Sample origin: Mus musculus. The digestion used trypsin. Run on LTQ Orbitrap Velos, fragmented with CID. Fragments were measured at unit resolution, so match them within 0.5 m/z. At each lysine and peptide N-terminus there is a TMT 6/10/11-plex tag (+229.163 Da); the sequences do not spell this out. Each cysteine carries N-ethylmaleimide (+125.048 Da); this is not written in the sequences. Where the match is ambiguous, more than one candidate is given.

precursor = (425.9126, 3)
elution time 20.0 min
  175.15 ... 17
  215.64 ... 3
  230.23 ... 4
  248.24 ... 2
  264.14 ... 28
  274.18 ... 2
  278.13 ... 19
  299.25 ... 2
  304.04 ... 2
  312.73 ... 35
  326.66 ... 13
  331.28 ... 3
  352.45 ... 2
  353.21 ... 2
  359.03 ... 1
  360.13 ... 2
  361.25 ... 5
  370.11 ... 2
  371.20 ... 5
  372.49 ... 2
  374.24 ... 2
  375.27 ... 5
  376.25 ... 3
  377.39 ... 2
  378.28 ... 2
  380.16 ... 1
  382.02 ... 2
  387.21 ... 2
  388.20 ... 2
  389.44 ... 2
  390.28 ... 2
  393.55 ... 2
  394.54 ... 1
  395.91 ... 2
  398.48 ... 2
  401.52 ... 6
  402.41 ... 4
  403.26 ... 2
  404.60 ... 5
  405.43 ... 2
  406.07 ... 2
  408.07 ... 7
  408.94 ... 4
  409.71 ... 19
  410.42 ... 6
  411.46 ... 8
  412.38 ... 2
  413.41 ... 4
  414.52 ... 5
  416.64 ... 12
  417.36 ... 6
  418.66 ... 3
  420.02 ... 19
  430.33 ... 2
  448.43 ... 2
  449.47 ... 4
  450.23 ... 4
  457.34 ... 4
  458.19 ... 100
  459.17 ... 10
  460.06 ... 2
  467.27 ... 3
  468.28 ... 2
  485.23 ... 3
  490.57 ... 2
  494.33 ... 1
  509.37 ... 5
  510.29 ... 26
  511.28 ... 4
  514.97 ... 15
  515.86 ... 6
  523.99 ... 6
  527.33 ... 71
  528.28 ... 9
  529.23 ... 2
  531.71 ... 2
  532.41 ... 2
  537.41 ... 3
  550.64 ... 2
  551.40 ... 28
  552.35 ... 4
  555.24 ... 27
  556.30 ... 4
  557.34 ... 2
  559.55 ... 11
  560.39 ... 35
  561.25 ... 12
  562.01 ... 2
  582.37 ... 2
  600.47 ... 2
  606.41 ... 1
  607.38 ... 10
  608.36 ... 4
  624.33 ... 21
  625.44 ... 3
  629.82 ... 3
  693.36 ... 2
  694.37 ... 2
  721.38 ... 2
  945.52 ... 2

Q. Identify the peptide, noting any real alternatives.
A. CPPPPVRR
Match probability: 99%

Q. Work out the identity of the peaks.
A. 458.19 is b1, 527.33 is y4, 312.73 is y5++, 264.14 is y4++, 551.40 is b7++, 555.24 is b2, 510.29 is y4-NH3, 624.33 is y5 or a3, 420.02 is p-H2O+++, 278.13 is b2++, 409.71 is y7++, 175.15 is y1, 326.66 is b3++, 607.38 is y5-NH3, 459.17 is b1 13C, 528.28 is y4 13C, 361.25 is y6++, 556.30 is b2 13C, 608.36 is y5-NH3 13C, 511.28 is y4-NH3 13C, 331.28 is y2, 721.38 is y6, 945.52 is b6

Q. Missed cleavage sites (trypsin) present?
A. The missed-cleavage count is 1, with no cut after R7.

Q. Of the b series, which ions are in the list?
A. b1, b2, b3, b6 and b7.